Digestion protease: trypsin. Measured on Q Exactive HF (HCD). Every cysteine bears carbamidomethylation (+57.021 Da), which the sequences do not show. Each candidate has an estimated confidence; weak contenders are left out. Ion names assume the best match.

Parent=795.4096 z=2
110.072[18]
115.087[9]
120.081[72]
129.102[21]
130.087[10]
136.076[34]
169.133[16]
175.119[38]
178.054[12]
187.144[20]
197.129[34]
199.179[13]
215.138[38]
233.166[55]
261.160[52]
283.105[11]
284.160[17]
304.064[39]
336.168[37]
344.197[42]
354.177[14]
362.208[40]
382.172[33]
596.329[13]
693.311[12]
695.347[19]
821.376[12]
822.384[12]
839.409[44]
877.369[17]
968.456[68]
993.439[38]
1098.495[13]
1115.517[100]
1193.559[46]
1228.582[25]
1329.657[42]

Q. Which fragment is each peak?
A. y1 +R = 175.119, y5 = 596.329, y7 +NE = 839.409, y8 +E = 968.456, y9 +F = 1115.517, y11 +TL = 1329.657, b2 +FL = 261.160, b3 +T = 362.208, y7-NH3 = 822.384, y9-NH3 = 1098.495, b3-H2O = 344.197, a2 = 233.166, internal LT-CO = 187.144, internal LT-H2O = 197.129, internal LT = 215.138, imm(H) = 110.072, imm(F) = 120.081

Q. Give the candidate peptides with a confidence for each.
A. {"FLTLFENENGHIR": 0.99}